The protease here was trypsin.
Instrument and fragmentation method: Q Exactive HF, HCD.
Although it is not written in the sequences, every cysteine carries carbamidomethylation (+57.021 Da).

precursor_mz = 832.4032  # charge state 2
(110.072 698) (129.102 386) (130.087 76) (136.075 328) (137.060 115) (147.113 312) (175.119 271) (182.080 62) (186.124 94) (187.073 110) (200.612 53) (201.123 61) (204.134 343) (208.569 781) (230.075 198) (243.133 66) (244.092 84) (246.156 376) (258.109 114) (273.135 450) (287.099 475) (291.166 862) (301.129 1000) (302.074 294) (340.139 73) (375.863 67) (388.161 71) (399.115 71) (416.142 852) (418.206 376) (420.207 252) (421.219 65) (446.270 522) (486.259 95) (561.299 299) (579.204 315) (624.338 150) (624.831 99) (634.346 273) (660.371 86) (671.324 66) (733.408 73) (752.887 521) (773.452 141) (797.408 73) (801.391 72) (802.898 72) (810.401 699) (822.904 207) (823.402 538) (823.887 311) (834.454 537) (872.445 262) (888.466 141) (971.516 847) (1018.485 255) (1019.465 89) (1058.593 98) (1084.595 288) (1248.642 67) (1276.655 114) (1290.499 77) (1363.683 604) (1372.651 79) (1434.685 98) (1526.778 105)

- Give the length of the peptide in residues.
  Residue count: 15.

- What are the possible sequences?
  HYSSMGLDLVN(deam)GTIR
Match probability: 0.99

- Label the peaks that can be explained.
  110.072 immonium H
136.075 immonium Y
175.119 y1
273.135 a2
301.129 b2
388.161 b3
446.270 y4
561.299 y5
660.371 y6
773.452 y7
823.402 precursor-18^2
823.887 precursor-17^2
888.466 y8
1058.593 y10
1276.655 y12
1363.683 y13